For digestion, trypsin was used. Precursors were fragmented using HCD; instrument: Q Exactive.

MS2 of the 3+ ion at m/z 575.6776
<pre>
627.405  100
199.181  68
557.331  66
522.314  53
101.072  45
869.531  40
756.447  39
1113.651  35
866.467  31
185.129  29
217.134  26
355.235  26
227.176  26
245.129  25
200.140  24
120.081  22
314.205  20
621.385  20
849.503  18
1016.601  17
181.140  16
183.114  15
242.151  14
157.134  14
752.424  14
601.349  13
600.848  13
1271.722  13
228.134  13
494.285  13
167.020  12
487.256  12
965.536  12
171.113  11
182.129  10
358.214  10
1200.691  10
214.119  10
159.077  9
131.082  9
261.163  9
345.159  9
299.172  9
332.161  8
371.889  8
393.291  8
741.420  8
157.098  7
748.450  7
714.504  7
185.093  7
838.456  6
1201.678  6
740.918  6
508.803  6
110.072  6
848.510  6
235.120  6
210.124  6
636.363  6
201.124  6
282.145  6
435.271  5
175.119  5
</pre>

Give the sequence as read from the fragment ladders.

The uncharged mass of the precursor at m/z 575.6776 (3+) is 1724.011 Da.

y series, C-terminal end first, starting from the mass of water plus a proton (19.018):
y1 181.140: +162.122 = R(+6.02)
y3 393.291: +212.151 = maybe L/I + V; order not shown
y5 627.405: +234.114 = maybe A + Y, or F + S, or H + P; order not shown
y6 756.447: +129.042 = E
y7 869.531: +113.084 = L/I
y8 1016.601: +147.070 = F
y9 1113.651: +97.050 = P
y10 1200.691: +87.040 = S
y11 1271.722: +71.031 = A
Step from the final y ion to the whole peptide (MH+): 453.30 = a gap of unknown composition

Here is the b series, read from the N-terminus and starting from a proton (1.007):
b2 227.176: +226.169 = maybe L/I + L/I
b3 355.235: +128.059 = Q

From b 355.235, y 1271.722 and the neutral mass: 99.07 = V

These steps get as far as [226.169]QVASPFLE[234.114][212.151]R[Label:13C(6)], leaving the gaps open. Mass does not tell L from I, so L stands for either.

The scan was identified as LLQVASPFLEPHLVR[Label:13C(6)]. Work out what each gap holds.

Gap 226.169 -> LL (226.168)
Gap 234.114 -> PH (234.112)
Gap 212.151 -> LV (212.152)
Whole peptide: calculated 1724.008 Da, measured 1724.011.

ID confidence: 99%
Assignments: imm Q = 101.072; imm H = 110.072; imm F = 120.081; int AS-CO = 131.082; int SP-CO = 157.098; int AS = 159.077; int VA = 171.113; y1 = 181.140; int SP = 185.093; a2 = 199.181; int QV-CO = 200.140; int PF-CO = 217.134; b2 = 227.176; int QV = 228.134; int PH = 235.120; int LQ = 242.151; int PF = 245.129; int QVA = 299.172; y5 2+ = 314.205; int SPF = 332.161; b3 = 355.235; int PFL = 358.214; y3 = 393.291; y7 2+ = 435.271; int PFLE = 487.256; y8 2+ = 508.803; y9 2+ = 557.331; y10 2+ = 600.848; y10 2+ isotope = 601.349; y5 = 627.405; y11 2+ = 636.363; y13-H2O 2+ = 740.918; y13-NH3 2+ = 741.420; y6 = 756.447; y7 = 869.531; y8 = 1016.601; y9 = 1113.651; y10 = 1200.691; y11 = 1271.722